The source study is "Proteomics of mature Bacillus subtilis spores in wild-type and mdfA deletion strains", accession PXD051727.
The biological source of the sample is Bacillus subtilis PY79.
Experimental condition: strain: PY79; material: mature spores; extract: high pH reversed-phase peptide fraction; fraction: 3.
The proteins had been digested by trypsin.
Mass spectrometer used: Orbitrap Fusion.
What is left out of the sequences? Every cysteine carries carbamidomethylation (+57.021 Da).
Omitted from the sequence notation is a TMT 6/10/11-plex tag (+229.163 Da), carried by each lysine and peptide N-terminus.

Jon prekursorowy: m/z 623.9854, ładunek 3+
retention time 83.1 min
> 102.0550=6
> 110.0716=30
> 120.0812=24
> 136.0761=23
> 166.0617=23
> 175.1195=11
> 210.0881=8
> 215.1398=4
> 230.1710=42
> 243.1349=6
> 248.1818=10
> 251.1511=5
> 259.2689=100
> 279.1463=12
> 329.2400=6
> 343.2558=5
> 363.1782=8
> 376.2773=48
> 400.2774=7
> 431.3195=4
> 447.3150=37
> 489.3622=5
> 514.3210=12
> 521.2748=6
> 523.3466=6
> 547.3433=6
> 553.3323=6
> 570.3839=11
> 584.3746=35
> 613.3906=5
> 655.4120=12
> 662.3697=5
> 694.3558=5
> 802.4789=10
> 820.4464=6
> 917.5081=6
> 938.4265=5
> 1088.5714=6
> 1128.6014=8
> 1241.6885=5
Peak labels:
mz,ion
175.1195,y1 +R
694.3558,y6
938.4265,y8 +DE
329.2400,b1 +V
400.2774,b2 +A
514.3210,b3 +N
613.3906,b4 +V
102.0550,imm. E
120.0812,imm. F
230.1710,tag ion
Leading candidate: VANVTAFDETFEAAR (very likely, 90%)
Elemental formula: C80[13C]4H129N20[15N]O27
Monoisotopic mass: 1868.9471 Da
Precursor error: -6.8 ppm
Matched intensity: 21%
Bonds covered: 7 of 14
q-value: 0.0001
Neutral mass: 1868.934 Da